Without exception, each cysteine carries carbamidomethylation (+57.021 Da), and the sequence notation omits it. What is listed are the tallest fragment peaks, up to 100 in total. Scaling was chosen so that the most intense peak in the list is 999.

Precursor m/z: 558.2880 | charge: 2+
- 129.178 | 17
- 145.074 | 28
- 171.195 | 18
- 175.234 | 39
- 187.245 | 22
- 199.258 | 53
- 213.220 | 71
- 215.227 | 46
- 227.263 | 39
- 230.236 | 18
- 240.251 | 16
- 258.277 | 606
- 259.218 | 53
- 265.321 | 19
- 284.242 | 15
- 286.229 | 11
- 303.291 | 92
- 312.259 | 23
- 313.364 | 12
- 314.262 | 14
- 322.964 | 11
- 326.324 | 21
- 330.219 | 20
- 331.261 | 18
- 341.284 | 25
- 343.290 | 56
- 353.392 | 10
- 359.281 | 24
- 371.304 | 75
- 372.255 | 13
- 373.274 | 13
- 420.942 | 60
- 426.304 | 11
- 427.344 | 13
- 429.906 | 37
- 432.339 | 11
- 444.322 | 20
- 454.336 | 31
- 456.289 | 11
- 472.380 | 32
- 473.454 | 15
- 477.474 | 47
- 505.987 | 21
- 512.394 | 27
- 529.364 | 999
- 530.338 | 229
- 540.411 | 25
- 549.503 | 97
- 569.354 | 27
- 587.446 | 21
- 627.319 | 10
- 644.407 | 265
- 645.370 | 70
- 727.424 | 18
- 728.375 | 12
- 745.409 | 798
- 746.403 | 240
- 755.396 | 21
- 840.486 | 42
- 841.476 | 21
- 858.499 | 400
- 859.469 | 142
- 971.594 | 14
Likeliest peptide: SGLLTDPEQR (60%); alternatively none of these (40%)
Measured neutral mass: 1114.561 Da
Fragment ions: no ion series assigned

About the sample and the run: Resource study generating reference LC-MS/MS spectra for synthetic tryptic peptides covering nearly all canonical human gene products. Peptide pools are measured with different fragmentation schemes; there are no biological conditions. Sample details: run type: standard. Frag. method: HCD. Source: synthetic peptides.